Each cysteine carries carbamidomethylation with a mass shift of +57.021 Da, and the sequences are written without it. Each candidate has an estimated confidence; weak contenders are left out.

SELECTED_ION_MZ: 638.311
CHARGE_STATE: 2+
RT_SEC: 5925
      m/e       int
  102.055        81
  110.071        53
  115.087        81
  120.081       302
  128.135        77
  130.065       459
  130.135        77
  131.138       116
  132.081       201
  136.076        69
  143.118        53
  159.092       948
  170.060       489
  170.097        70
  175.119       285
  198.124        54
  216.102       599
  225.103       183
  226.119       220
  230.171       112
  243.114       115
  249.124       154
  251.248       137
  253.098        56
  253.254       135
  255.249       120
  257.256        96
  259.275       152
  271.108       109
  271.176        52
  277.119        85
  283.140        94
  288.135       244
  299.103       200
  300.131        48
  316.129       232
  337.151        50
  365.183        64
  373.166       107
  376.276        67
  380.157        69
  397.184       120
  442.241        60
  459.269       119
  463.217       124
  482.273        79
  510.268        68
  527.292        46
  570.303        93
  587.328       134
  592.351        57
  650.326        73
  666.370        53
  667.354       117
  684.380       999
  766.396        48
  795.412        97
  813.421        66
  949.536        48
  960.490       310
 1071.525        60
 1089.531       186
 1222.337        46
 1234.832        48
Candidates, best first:
- WEFEPQGNIR: almost certain
PTMs: none
Share of listed intensity explained: 52%
Bond coverage: 7 of 9
Neutral mass: 1274.607 Da
Order taken from the database: G7-I9
Peaks accounted for: 102.055 = immonium E, 120.081 = immonium F, 159.092 = immonium W, 175.119 = y(1), 198.124 = int PQ-CO, 226.119 = int PQ, 249.124 = int EF-CO, 271.176 = y(2)-NH3, 277.119 = int EF, 283.140 = int PQG, 288.135 = a(2), 300.131 = int QGN, 316.129 = b(2), 397.184 = int PQGN, 442.241 = y(4)-NH3, 459.269 = y(4), 510.268 = int PQGNI, 570.303 = y(5)-NH3, 587.328 = y(5), 667.354 = y(6)-NH3, 684.380 = y(6), 795.412 = y(7)-H2O, 813.421 = y(7), 960.490 = y(8), 1071.525 = y(9)-H2O, 1089.531 = y(9)

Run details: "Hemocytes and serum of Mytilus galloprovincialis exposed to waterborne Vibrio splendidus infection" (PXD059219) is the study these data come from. The material is from Mytilus galloprovincialis. Conditions of this sample: run type: fraction series; material: hemocytes; tmt mix: 5 control and 5 Vibrio splendidus infected pools; fraction: high pH fraction 2. Digestion protease: trypsin. Instrument for these spectra: LTQ Orbitrap Elite.